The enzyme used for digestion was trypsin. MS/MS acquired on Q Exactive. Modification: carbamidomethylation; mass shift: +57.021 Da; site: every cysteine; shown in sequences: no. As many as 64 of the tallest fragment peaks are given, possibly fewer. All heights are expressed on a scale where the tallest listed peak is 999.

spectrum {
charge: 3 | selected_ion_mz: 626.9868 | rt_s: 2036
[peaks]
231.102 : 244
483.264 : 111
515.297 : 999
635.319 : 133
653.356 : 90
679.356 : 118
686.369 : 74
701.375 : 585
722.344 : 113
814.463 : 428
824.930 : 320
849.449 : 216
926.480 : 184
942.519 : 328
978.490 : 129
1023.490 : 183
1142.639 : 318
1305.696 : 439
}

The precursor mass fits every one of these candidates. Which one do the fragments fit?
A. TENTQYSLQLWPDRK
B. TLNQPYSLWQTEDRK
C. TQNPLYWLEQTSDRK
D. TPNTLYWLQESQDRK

A.

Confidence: 99%
Peaks accounted for: 515.297 y4; 653.356 y10++; 701.375 y5; 814.463 y6; 824.930 y13++; 942.519 y7; 1142.639 y9; 1305.696 y10